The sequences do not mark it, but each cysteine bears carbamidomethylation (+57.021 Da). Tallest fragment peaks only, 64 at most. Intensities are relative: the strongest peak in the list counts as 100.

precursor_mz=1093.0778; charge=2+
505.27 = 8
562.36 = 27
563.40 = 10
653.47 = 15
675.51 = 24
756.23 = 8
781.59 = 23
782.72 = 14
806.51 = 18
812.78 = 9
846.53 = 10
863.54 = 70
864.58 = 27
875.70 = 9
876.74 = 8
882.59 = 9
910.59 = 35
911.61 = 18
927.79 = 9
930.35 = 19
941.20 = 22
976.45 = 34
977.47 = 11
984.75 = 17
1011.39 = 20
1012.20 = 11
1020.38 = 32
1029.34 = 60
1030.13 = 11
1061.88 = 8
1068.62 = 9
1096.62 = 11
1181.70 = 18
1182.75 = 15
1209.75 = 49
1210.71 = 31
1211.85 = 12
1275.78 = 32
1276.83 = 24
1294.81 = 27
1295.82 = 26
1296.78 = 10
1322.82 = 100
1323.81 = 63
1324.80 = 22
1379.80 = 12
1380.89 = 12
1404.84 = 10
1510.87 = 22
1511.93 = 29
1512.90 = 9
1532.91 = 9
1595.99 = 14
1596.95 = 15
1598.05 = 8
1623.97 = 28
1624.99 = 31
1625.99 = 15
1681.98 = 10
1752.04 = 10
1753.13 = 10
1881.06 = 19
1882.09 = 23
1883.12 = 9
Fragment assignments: {"y5": 505.27, "y6 +G": 562.36, "y7 +L": 675.51, "y8 +M": 806.51, "y9 +G": 863.54, "y10 +I": 976.45, "y12 +WL": 1275.78, "y13 +E": 1404.84, "y14 +K": 1532.91, "y17++ +GLR": 930.35, "b5": 653.47, "b6 +K": 781.59, "b7 +E": 910.59, "b8 +W": 1096.62, "b9 +L": 1209.75, "b10 +I": 1322.82, "b11 +G": 1379.80, "b12 +M": 1510.87, "b12++": 756.23, "b13 +L": 1623.97, "b13++": 812.78, "b15 +GA": 1752.04, "b16 +E": 1881.06, "b16++": 941.20, "b17++ +S": 984.75, "b18++ +A": 1020.38, "y9-NH3": 846.53, "a7": 882.59, "a8": 1068.62, "a9": 1181.70, "a10": 1294.81, "a13": 1595.99, "y6 13C": 563.40, "b6 13C": 782.72, "y9 13C": 864.58, "b7 13C": 911.61, "y10 13C": 977.47, "b9 13C": 1210.71, "y12 13C": 1276.83, "b10 13C": 1323.81, "b11 13C": 1380.89, "b13 13C": 1624.99, "b15 13C": 1753.13, "b16 13C": 1882.09}
Plausible peptides:
#1 YYGLRKEWLIGMLGAESAK (confidence 0.99)
PTMs: none
Formula: C101H157N25O27S
Theoretical neutral mass: 2184.1401 Da
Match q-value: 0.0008
Protein match: DNA topoisomerase 2-alpha (TOP2A, O42130)
Taxon: Gallus gallus
Measured neutral mass: 2184.141 Da
Order taken from the database: G3-R5

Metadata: The analysed material came from Gallus gallus. Digestion: trypsin. MS/MS acquired on LTQ Orbitrap Velos. Expect fragment mass errors of up to 0.5 m/z.